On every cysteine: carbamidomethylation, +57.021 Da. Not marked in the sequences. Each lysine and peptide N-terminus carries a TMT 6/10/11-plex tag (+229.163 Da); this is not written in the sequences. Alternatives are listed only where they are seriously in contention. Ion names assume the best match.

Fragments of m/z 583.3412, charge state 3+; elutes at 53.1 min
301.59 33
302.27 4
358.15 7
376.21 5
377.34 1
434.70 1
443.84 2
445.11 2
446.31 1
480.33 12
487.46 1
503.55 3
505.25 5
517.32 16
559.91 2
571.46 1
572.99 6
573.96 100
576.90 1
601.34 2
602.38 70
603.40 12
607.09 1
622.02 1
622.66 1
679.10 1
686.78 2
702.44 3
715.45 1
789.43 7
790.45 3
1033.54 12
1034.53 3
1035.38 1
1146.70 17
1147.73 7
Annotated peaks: {"y3 2+": 301.59, "y1": 376.21, "y1 isotope": 377.34, "b6 2+": 443.84, "y6 2+": 480.33, "y2": 505.25, "b7 2+": 517.32, "b8 2+": 573.96, "y3": 602.38, "y3 isotope": 603.40, "b4": 702.44, "y4": 715.45, "b5": 789.43, "b5 isotope": 790.45, "b7": 1033.54, "b7 isotope": 1034.53, "b8": 1146.70, "b8 isotope": 1147.73}
Interpretation: LMDISPFLPEK
Reliability: firm
Explained intensity: 89%; Bonds covered: 7 of 10; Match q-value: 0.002; From protein: Microtubule cross-linking factor 1 (MTCL1, Q9Y4B5); Species: Homo sapiens; Order not fixed by the main ion series: L1-I4

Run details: The origin of the sample is Homo sapiens. Conditions of this sample: material: cell line lysate. The peptides result from digestion with trypsin. The instrument in this experiment was Orbitrap Fusion; ions were fragmented by CID. The fragment scans are low resolution (about ±0.5 m/z).